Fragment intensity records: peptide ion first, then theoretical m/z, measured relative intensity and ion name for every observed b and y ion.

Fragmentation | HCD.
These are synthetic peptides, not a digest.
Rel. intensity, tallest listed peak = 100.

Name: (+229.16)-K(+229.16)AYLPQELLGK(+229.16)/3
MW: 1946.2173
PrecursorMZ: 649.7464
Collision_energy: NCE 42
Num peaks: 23
294.218 9 b1++
329.736 36 b2++
330.236 8 y4++
376.276 16 y1
411.268 100 b3++
433.297 71 y2
467.810 44 b4++
516.336 4 b5++
546.381 46 y3
580.366 21 b6++
587.428 15 b1
644.887 19 b7++
645.387 10 y9++
658.465 17 b2
659.465 24 y4
701.429 3 b8++
788.508 13 y5
821.529 26 b3
916.567 4 y6
934.613 13 b4
1013.619 13 y7
1126.703 1 y8
1288.767 1 b7

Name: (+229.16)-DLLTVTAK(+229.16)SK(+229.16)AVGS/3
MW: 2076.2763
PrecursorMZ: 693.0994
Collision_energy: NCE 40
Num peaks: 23
345.197 100 b1
458.281 62 b2
567.866 5 y7++
571.365 47 b3
603.385 8 y8++
650.916 12 b8++
653.908 13 y9++
672.413 41 b4
690.435 9 y5
694.432 7 b9++
703.443 10 y10++
753.966 11 y11++
771.481 17 b5
777.467 17 y6
810.508 7 y12++
867.050 10 y13++
872.529 10 b6
908.579 3 b11++
943.566 5 b7
1134.725 4 y7
1205.762 3 y8
1306.809 3 y9
1405.878 2 y10

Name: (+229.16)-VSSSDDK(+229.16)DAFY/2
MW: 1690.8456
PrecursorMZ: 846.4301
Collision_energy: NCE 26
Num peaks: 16
329.239 15 b1
416.271 5 b2
503.303 3 b3
589.327 7 b7++
590.335 2 b4
646.840 100 b8++
682.359 31 b9++
705.362 22 b5
755.893 66 b10++
820.389 32 b6
872.472 32 y5
987.498 22 y6
1102.525 3 y7
1189.557 6 y8
1276.589 6 y9
1363.621 28 y10

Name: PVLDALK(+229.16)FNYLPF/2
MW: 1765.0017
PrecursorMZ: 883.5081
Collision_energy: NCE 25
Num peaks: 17
197.128 8 b2
263.139 100 y2
310.213 6 b3
376.223 13 y3
425.239 11 b4
496.277 5 b5
557.347 8 b8++
614.369 24 b9++
695.900 72 b10++
752.442 50 b11++
800.969 7 b12++
966.619 17 b7
1113.687 7 b8
1157.656 8 y7
1227.730 8 b9
1390.793 12 b10
1503.877 46 b11

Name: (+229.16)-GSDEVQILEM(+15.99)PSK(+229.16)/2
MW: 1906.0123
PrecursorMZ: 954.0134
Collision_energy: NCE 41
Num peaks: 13
287.192 11 b1
374.224 10 b2
376.276 42 y1
463.308 9 y2
489.251 92 b3
560.361 59 y3
618.293 86 b4
707.396 1 y4
717.362 49 b5
845.420 100 b6
958.504 37 b7
1071.588 21 b8
1200.631 12 b9

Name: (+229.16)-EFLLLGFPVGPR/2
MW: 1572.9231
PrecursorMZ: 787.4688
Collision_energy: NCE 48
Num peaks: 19
175.119 16 y1
272.172 13 y2
329.193 15 y3
359.213 100 b1
428.262 4 y4
478.290 27 y9++
506.281 87 b2
525.314 22 y5
619.365 91 b3
672.383 7 y6
729.404 14 y7
732.449 66 b4
842.488 12 y8
845.533 20 b5
902.555 30 b6
955.572 7 y9
1049.623 3 b7
1068.656 6 y10
1215.725 9 y11

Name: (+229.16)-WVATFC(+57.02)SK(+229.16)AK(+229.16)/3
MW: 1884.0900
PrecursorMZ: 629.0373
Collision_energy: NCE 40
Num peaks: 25
376.276 45 y1
402.789 6 y3++
416.250 100 b1
446.305 14 y4++
447.313 40 y2
515.318 55 b2
526.320 15 y5++
586.355 38 b3
599.855 18 y6++
650.378 26 y7++
685.897 50 y8++
687.403 29 b4
719.899 9 b8++
735.431 48 y9++
755.418 5 b9++
804.571 8 y3
834.471 13 b5
891.603 15 y4
994.502 9 b6
1051.633 20 y5
1081.534 5 b7
1198.702 18 y6
1299.750 14 y7
1370.787 15 y8
1469.855 4 y9

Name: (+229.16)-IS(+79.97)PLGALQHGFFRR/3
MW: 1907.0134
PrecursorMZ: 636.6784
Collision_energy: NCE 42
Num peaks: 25
175.119 100 y1
313.182 1 y4++
331.220 4 y2
341.693 5 y5++
343.254 32 b1
410.222 21 y6++
474.252 7 y7++
478.288 3 y3
510.253 10 b2
530.794 6 y8++
566.312 4 y9++
594.823 10 y10++
607.305 1 b3
625.357 3 y4
651.365 3 y11++
682.378 14 y5
699.891 22 y12++
720.389 4 b4
777.411 13 b5
819.437 14 y6
848.448 8 b6
947.496 2 y7
961.532 2 b7
1089.591 2 b8
1188.638 1 y10

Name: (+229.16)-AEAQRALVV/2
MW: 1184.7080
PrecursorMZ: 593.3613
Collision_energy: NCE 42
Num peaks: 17
118.086 7 y1
217.155 27 y2
301.207 40 b1
393.227 100 b5++
428.746 39 b6++
430.250 76 b2
485.288 48 b7++
501.287 78 b3
534.822 22 b8++
557.377 9 y5
629.346 36 b4
685.436 5 y6
756.473 32 y7
785.447 4 b5
856.484 2 b6
885.515 16 y8
969.568 3 b7